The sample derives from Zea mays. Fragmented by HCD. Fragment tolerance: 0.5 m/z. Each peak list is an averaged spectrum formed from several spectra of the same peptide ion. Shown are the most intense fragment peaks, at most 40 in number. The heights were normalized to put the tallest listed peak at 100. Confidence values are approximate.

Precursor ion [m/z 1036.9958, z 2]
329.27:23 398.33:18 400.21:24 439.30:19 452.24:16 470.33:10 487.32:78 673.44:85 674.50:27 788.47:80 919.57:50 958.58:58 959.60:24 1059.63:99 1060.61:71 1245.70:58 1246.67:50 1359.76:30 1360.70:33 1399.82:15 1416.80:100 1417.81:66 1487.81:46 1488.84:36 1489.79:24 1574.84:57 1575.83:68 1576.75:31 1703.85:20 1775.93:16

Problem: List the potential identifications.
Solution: VAQAESAGNADTGIDADLQAR
Estimated probability: 0.99

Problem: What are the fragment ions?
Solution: {"470.33": "y4-NH3", "487.32": "y4", "673.44": "y6", "674.50": "y6 isotope", "788.47": "y7", "958.58": "y9", "959.60": "y9 isotope", "1059.63": "y10", "1060.61": "y10 isotope", "1245.70": "y12", "1246.67": "y12 isotope", "1359.76": "y13", "1399.82": "y14-NH3", "1416.80": "y14", "1417.81": "y14 isotope", "1487.81": "y15", "1488.84": "y15 isotope", "1574.84": "y16", "1575.83": "y16 isotope", "1703.85": "y17"}

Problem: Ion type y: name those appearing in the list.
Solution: y4, y6, y7, y9, y10, y12, y13, y14, y15, y16 and y17.

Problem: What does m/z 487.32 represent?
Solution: m/z 487.32 = y4; the last 4 residues (LQAR), charge 1+.

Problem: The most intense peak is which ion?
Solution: It is y14 at m/z 1416.80: the last 14 residues (GNADTGIDADLQAR), charge 1+.